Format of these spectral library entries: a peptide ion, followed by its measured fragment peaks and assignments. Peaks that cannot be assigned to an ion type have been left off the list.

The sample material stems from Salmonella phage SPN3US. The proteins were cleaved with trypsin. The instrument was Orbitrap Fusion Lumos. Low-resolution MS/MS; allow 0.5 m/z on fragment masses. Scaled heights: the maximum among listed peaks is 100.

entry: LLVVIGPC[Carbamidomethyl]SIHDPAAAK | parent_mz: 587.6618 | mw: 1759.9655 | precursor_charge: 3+
#m/z | Int. | Ion
1223.61 | 6 | y12
910.51 | 5 | y9 isotope
909.55 | 10 | y9
718.33 | 6 | y14²⁺
709.41 | 19 | y7
669.20 | 61 | y13²⁺
612.64 | 100 | y12²⁺
603.54 | 5 | y12-H2O²⁺
584.15 | 51 | y11²⁺
572.35 | 9 | y6
535.52 | 5 | y10²⁺
458.32 | 16 | y5 isotope
457.33 | 53 | y5
439.45 | 6 | y5-H2O
425.39 | 8 | b4
397.36 | 6 | a4
326.30 | 31 | b3
289.23 | 7 | y3
227.28 | 75 | b2
218.26 | 14 | y2
213.22 | 10 | b4²⁺
199.22 | 93 | a2
147.19 | 14 | y1
129.20 | 8 | y1-H2O
END
Probability: 0.99